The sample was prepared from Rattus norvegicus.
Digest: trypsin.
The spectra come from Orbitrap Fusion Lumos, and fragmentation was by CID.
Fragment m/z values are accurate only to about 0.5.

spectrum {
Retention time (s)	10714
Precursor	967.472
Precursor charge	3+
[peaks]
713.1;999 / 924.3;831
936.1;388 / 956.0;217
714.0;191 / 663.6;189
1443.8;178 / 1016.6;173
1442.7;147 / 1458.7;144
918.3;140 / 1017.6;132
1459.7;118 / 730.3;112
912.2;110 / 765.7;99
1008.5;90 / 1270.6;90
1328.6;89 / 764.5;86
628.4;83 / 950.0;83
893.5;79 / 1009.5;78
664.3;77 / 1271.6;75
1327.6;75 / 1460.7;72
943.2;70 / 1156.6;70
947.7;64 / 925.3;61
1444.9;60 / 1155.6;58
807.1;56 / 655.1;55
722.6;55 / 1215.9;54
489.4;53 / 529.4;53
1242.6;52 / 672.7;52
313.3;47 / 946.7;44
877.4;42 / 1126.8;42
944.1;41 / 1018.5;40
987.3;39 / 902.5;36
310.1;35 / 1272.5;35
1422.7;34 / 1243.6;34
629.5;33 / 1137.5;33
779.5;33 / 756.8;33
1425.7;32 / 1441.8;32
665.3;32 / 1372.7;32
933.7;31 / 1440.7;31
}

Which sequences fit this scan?
(tmt)-TVVVNC(cam)NPETVSTDFDEC(cam)DK(tmt)L
Confidence: firm

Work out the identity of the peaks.
- 489.4: y2
- 529.4: b3
- 628.4: b4
- 629.5: b4 M+1
- 663.6: b10-H2O^2+
- 713.1: b11-H2O^2+
- 764.5: y4
- 765.7: b12^2+
- 779.5: y11^2+
- 807.1: b13-H2O^2+
- 893.5: y5
- 902.5: b6
- 1008.5: y6
- 1016.6: b7
- 1017.6: b7 M+1
- 1155.6: y7
- 1242.6: b9
- 1243.6: b9 M+1
- 1270.6: y8
- 1271.6: y8 M+1
- 1425.7: b11-NH3
- 1440.7: y10-H2O
- 1442.7: b11
- 1458.7: y10
- 1459.7: y10 M+1

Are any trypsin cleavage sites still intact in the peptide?
1; cleavage was missed after K20.

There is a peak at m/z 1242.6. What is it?
The ion b9 gives the peak at m/z 1242.6; it corresponds to the first 9 residues (TVVVNCNPE), charge 1+.

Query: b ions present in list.
b3, b4, b6, b7, b9, b11 and b12.